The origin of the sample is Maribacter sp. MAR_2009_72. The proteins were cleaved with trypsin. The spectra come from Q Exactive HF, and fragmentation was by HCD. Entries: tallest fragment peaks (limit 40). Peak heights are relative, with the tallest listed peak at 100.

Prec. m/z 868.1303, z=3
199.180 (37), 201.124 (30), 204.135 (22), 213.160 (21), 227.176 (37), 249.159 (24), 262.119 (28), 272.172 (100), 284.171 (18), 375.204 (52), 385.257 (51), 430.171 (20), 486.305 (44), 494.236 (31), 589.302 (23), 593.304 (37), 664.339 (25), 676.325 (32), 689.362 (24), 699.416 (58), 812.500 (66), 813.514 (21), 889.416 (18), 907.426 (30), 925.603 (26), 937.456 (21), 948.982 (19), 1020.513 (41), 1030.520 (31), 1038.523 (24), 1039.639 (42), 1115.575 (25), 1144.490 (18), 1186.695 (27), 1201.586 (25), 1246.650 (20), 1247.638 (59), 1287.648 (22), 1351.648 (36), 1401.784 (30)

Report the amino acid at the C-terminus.
Arginine, R.

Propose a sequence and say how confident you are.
{"AGDHIVASSSLYGGTFNLLNVTLPR": "almost certain, 99%"}

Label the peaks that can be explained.
199.180 [int(LL-CO)]; 201.124 [int(SL)]; 213.160 [int(IV)]; 227.176 [int(LL)]; 262.119 [int(FN)]; 272.172 [y(2)]; 375.204 [int(FNL)]; 385.257 [y(3)]; 486.305 [y(4)]; 494.236 [b(5)]; 593.304 [b(6)]; 664.339 [b(7)]; 699.416 [y(6)]; 812.500 [y(7)]; 907.426 [b(10)-H2O]; 1020.513 [b(11)-H2O]; 1038.523 [b(11)]; 1186.695 [y(10)]; 1201.586 [b(12)]; 1401.784 [y(13)]

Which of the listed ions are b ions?
b5, b6, b7, b11 and b12.

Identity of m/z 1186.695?
m/z: 1186.695 | Ion: y(10) | Description: the last 10 residues (FNLLNVTLPR), charge 1+